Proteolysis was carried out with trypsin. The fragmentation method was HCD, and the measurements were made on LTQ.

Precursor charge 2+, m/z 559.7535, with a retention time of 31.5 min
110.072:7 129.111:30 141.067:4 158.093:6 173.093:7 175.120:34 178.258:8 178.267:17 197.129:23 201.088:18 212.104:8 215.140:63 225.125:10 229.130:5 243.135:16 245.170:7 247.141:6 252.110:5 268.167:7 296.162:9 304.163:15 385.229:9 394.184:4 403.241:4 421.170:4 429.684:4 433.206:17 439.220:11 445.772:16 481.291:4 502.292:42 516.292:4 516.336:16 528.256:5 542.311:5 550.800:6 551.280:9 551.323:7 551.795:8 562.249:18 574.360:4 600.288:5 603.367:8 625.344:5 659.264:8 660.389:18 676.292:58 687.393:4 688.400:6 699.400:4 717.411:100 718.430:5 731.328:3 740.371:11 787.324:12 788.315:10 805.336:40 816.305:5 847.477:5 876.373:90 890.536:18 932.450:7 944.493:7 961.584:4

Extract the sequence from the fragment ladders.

Charge 2+ and m/z 559.7535 put the neutral mass of the precursor at 1117.492 Da.

From the C-terminus, the y series, with water plus one proton (19.018) as its origin:
y1 175.120: +156.102 = R
y2 304.163: +129.043 = E
y3 433.206: +129.043 = E
y4 562.249: +129.043 = E
y5 676.292: +114.043 = N
y6 805.336: +129.044 = E
y7 876.373: +71.037 = A
Final y -> MH+: 242.13 = a mass that would fit E + L/I, or K + N

Together the steps give [242.13]AENEEER, with each open stretch written as its mass.

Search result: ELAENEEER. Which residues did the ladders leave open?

242.13: EL, 242.127 by calculation
Its calculated mass is 1117.489 Da, and the precursor gives 1117.492.

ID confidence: firm
Labelled peaks: 158.09 (y1-NH3+) | 173.09 (AE-CO internal) | 175.12 (y1+) | 201.09 (AE internal) | 215.14 (a2+) | 225.13 (b2-H2O+) | 243.14 (b2+) | 296.16 (b3-H2O+) | 304.16 (y2+) | 429.68 (y7-H2O++) | 433.21 (y3+) | 562.25 (y4+) | 659.26 (y5-NH3+) | 676.29 (y5+) | 787.32 (y6-H2O+) | 788.32 (y6-NH3+) | 805.34 (y6+) | 876.37 (y7+)